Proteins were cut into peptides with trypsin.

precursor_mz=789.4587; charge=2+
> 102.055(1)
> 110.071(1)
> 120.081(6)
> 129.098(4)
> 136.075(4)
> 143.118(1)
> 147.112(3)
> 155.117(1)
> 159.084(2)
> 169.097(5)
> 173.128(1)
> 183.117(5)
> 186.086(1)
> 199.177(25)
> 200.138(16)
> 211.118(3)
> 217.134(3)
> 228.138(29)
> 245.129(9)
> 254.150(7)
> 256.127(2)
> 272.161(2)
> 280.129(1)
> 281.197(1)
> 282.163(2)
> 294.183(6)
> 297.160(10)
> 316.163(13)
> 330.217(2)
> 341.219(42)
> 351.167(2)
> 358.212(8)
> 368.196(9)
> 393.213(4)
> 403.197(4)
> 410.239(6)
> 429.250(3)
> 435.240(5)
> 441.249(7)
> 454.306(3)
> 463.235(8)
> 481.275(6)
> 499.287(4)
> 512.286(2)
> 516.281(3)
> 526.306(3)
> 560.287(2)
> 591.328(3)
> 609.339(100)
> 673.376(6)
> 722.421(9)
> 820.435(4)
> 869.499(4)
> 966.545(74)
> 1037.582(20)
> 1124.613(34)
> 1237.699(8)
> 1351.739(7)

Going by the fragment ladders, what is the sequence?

With m/z 789.4587 and charge 2+, the precursor has a neutral mass of 1576.903 Da.

In the y series, reading runs from the C-terminus and begins at water plus a proton (19.018):
y1 147.112: +128.094 = K
y2 294.183: +147.071 = F
y3 441.249: +147.066 = F
y4 512.286: +71.037 = A
y5 609.339: +97.053 = P
y6 722.421: +113.082 = L/I
y7 869.499: +147.078 = F
y8 966.545: +97.046 = P
y9 1037.582: +71.037 = A
y10 1124.613: +87.031 = S
y11 1237.699: +113.086 = L/I
y12 1351.739: +114.040 = N
Whole peptide (MH+) minus the last y ion: 226.17 = tentatively L/I + L/I

b series read N-terminus first; origin at a proton (1.007):
b? 341.219: +340.212 = a stretch that the mass alone does not identify
b? 454.306: +113.087 = L/I

What the steps support is {226.17}NLSAPFLPAFFK; they leave the rest open. Mass does not tell L from I, so L stands for either.

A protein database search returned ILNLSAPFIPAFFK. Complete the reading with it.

226.17 = IL (calculated 226.168)
Its calculated mass is 1576.902 Da, and the precursor gives 1576.903.

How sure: very strong
Identified fragments:
m/z 120.081: imm(F)
m/z 147.112: y1
m/z 169.097: int AP
m/z 217.134: int PF-CO
m/z 245.129: int PF
m/z 254.150: int LSA-H2O
m/z 256.127: int SAP
m/z 272.161: int LSA
m/z 294.183: y2
m/z 316.163: int APF
m/z 341.219: b3
m/z 358.212: int PFI
m/z 403.197: int SAPF
m/z 429.250: int APFI
m/z 441.249: y3
m/z 454.306: b4
m/z 463.235: int PAFF
m/z 512.286: y4
m/z 526.306: int PFIPA
m/z 609.339: y5
m/z 722.421: y6
m/z 869.499: y7
m/z 966.545: y8
m/z 1037.582: y9
m/z 1124.613: y10
m/z 1237.699: y11
m/z 1351.739: y12